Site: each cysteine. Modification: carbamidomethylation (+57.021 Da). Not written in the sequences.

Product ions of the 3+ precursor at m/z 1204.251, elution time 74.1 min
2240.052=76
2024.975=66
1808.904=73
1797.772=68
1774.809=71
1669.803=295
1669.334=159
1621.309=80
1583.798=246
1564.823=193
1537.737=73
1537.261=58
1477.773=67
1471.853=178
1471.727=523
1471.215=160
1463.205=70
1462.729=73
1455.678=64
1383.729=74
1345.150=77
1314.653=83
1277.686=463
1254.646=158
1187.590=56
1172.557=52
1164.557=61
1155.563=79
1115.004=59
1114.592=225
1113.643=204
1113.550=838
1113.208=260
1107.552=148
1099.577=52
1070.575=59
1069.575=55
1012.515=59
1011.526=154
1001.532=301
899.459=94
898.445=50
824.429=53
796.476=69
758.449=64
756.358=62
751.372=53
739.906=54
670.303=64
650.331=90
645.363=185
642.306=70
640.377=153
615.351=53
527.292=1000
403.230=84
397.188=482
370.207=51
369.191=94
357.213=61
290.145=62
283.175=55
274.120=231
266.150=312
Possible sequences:
* CLPPAMPGVTFLSGGTSEEDSSIYLNEINKIDR, probability 0.90
Molecular formula: C156H248N40O54S2
Monoisotopic mass: 3609.7331 Da
Explained intensity: 51%
Organism: Phaeodactylum tricornutum
Observed mass: 3609.731 Da
Annotated peaks: internal-PPA (266.15) | b2 (274.12) | y2 (290.15) | internal-KID (357.21) | internal-PPAM (397.19) | y3 (403.23) | internal-PGVTFL (615.35) | a6 (642.31) | y5 (645.36) | b6 (670.30) | y6 (758.45) | y8 (1001.53) | y31+++ (1113.21) | y31+++ 13C (1113.55) | y10 (1277.69) | y27-NH3++ (1462.73) | y27++ (1471.22) | y27++ 13C (1471.73) | y12 (1477.77) | y13 (1564.82) | y31++ (1669.33) | y15 (1808.90) | y17 (2024.98) | y20 (2240.05)

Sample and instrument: The sample comes from Phaeodactylum tricornutum. Cells grown in Mf medium, then 3 days iron-deficient ± 1 µM Ga(III)-DFCH; sonication with digitonin, acetone precipitation, trypsin digestion, ZipTip desalting; nanoLC C18 50 cm, 2 h gradient, Q Exactive Plus, HCD Top20 DDA. Experimental condition: material: cells. Proteins were cut into peptides with trypsin. For these measurements the instrument was Q Exactive Plus.